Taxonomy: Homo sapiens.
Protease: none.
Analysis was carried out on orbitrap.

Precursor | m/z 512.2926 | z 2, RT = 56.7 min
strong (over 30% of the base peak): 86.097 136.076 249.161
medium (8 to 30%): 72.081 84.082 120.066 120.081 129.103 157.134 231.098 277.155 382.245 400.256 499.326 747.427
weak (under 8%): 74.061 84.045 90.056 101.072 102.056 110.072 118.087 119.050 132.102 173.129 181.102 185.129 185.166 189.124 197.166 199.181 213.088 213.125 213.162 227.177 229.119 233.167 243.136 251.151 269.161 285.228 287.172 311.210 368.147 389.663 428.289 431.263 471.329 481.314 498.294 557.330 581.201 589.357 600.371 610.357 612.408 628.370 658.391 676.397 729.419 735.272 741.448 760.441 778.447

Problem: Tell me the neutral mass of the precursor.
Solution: Computed: 1022.571 Da. Method: (m/z − 1.00728) × 2.

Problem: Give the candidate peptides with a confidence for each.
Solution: YLASKLVET, 0.95

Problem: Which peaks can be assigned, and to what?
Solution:
ion	m/z
V immonium	72.081
T immonium	74.061
E-H2O immonium	84.045
K-NH3 immonium	84.082
L/I immonium	86.097
y1-H2O	102.056
y1	120.066
Y immonium	136.076
int LA-CO	157.134
int LA	185.129
int LV-CO	185.166
int LV	213.162
int VE	229.119
y2-H2O	231.098
a2	249.161
int ASK-H2O	269.161
b2	277.155
int ASK	287.172
int LASK	400.256
int SKLV	428.289
y5	589.357
b6-H2O	658.391
y7-H2O	729.419
y7	747.427

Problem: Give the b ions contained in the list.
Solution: b2.

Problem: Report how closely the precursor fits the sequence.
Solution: Calculated m/z: 512.2897; error: +5.7 ppm.

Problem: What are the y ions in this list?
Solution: y1, y5 and y7.

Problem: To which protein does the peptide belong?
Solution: Transmembrane protein 135 (TMEM135, Q86UB9), residues 352 to 360.